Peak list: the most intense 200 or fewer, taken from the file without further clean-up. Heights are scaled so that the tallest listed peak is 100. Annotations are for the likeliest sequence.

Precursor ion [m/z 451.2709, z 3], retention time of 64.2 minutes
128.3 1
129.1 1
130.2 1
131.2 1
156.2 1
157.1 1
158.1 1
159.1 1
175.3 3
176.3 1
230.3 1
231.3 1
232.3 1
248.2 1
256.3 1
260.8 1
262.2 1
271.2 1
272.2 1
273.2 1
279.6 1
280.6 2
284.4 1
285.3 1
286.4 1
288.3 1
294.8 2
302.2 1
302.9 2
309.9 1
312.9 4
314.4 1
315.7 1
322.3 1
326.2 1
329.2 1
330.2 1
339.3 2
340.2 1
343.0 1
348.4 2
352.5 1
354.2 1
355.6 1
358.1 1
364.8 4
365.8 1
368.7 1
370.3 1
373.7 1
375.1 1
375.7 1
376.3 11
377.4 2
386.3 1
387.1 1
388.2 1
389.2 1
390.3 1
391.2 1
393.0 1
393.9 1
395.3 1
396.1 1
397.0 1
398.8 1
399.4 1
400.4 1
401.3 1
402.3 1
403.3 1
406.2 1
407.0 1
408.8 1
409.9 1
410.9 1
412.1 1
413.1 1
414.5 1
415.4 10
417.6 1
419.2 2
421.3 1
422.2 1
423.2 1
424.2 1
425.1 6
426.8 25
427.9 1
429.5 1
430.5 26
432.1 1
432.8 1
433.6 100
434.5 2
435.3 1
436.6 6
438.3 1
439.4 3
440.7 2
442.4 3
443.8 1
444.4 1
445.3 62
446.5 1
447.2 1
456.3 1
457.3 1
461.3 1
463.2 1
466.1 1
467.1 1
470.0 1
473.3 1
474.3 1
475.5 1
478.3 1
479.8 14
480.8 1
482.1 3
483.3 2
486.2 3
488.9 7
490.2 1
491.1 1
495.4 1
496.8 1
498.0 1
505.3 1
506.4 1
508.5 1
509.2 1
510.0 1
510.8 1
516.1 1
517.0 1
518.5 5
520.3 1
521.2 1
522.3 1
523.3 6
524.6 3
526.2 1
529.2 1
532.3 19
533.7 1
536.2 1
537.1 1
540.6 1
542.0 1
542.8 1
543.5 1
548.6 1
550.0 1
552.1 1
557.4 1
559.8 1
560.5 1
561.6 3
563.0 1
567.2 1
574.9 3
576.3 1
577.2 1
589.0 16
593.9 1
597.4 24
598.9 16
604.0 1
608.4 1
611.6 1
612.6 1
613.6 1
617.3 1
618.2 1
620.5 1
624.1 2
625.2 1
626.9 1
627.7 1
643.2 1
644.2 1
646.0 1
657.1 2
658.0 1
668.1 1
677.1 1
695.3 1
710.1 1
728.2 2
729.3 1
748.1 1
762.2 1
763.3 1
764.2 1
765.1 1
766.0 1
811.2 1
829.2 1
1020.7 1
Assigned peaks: {"376.3": "y1 +K[+229.1629]", "523.3": "y2 +F", "312.9": "y3^2+ +T", "348.4": "y4^2+ +A", "518.5": "y8^2+", "364.8": "b6^2+", "415.4": "b7^2+ +T", "488.9": "b8^2+ +F", "479.8": "b8-18^2+", "433.6": "a3", "445.3": "precursor-18^3+", "377.4": "y1 isotope"}
Call: [+229.1629]-SGSPVATFK[+229.1629] (prob. 95%)
Mods: a TMT 6/10/11-plex tag on the N-terminus and a TMT 6/10/11-plex tag on K9
Molecular formula: C56[13C]8H104N12[15N]2O17
Precursor mass error: -0.3 ppm
Explained intensity: 48%
Bonds covered: 5 of 8
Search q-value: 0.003
Source protein: Glutamate-rich WD repeat-containing protein 1 (Grwd1, Q810D6)
Organism: Mus musculus

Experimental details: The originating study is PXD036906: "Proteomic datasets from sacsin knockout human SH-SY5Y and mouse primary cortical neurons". The sample analysed here came from Mus musculus. The digestion used trypsin. For these spectra the fragmentation method was CID. Fragment m/z values are accurate only to about 0.5.